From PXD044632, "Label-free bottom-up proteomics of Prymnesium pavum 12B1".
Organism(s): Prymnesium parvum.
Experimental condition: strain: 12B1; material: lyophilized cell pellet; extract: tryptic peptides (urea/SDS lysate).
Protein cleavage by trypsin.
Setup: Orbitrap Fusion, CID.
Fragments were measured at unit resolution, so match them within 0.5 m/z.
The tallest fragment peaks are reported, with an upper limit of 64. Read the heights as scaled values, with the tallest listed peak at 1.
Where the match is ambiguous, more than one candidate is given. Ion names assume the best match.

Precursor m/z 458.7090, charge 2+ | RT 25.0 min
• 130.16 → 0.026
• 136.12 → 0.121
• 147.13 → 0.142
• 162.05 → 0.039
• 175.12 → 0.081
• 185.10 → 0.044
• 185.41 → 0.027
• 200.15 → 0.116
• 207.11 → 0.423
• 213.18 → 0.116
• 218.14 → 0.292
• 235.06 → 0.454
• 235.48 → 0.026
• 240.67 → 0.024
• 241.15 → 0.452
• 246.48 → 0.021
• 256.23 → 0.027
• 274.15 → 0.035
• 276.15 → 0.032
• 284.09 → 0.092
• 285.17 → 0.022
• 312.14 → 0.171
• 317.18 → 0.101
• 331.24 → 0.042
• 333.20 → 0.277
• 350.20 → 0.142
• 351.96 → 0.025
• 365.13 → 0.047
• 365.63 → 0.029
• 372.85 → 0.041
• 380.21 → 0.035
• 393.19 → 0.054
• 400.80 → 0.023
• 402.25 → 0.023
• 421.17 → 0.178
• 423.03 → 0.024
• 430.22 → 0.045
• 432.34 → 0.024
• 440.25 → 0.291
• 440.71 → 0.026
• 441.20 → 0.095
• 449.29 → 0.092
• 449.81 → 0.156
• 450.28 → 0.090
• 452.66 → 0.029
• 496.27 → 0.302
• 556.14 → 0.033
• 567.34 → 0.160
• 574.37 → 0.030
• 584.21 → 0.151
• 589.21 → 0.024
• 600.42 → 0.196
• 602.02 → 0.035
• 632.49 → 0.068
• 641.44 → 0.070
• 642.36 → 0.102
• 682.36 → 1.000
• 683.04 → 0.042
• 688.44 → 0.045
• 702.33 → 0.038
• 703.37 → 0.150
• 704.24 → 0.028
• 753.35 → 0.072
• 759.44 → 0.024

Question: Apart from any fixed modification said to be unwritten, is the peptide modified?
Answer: No, nothing to report.

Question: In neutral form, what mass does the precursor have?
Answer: By the relation M = (m/z − 1.00728) × 2, M is 915.403 Da.

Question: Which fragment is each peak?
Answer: y(1) +R (175.12), y(2) +T (276.15), y(3) +G (333.20), y(4) +Y (496.27), y(5) +A (567.34), y(5)^2+ (284.09), y(6) +D (682.36), y(7) +A (753.35), b(2) +YA (235.06), b(3) +D (350.20), b(4) +A (421.17), b(5) +Y (584.21), a(2) (207.11), a(4) (393.19), precursor-H2O^2+ (449.81)

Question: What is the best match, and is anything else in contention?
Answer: YADAYGTR
Probability correct: 99%